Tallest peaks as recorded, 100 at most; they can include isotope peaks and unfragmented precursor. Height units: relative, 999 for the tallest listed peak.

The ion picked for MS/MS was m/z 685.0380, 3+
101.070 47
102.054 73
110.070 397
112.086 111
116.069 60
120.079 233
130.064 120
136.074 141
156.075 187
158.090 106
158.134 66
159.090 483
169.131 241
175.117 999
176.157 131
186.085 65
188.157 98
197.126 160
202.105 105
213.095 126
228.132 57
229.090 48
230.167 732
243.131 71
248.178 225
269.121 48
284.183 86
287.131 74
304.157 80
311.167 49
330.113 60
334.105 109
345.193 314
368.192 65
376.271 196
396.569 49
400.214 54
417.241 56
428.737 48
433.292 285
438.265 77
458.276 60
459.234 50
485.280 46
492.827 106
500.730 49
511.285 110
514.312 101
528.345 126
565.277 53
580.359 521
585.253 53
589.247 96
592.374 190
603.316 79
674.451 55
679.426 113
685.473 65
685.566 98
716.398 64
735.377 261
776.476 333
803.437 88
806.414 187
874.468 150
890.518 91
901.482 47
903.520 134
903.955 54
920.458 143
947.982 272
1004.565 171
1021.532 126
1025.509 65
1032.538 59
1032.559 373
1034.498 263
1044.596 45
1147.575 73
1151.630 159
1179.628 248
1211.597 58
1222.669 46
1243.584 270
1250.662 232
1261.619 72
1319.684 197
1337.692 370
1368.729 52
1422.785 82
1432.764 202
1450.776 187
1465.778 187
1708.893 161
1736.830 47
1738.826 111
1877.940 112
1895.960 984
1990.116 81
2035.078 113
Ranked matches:
1. (tmt)-DK(tmt)SNEFASLWLER (near certain, 99%)
Modifications: a TMT 6/10/11-plex tag on the N-terminus and a TMT 6/10/11-plex tag on K2
Molecular formula: C87[13C]8H147N21[15N]2O27
Monoisotopic mass: 2052.1046 Da
Intensity explained: 41%
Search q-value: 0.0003
Source protein: DOCKER domain-containing protein (NEMVEDRAFT_v1g121471, A7SKA6)
Organism: Nematostella vectensis
Neutral mass: 2052.092 Da
Order taken from the database: K2-N4
Fragment matches: 175.117 [y1+ +R], 304.157 [y2+ +E], 417.241 [y3+ +L], 603.316 [y4+ +W], 716.398 [y5+ +L], 803.437 [y6+ +S], 874.468 [y7+ +A], 1021.532 [y8+ +F], 1708.893 [y12+], 345.193 [b1+ +(tmt)-D], 903.520 [b4+ +K(tmt)SN], 1032.559 [b5+ +E], 1179.628 [b6+ +F], 1250.662 [b7+ +A], 1337.692 [b8+ +S], 1450.776 [b9+ +L], 158.090 [y1-NH3+], 287.131 [y2-NH3+], 400.214 [y3-NH3+], 428.737 [y7-H2O++], 1319.684 [b8-H2O+], 1432.764 [b9-H2O+], 674.451 [a2+], 1004.565 [a5+], 1151.630 [a6+], 1222.669 [a7+], 1422.785 [a9+], 102.054 [imm(E)], 112.086 [imm(R-NH3)], 120.079 [imm(F)], 159.090 [imm(W)], 230.167 [cleaved tag]

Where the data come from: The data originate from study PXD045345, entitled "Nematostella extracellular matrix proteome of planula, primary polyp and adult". This sample is of Nematostella vectensis origin. Enzymatic digestion was performed using trypsin. Recorded on Q Exactive.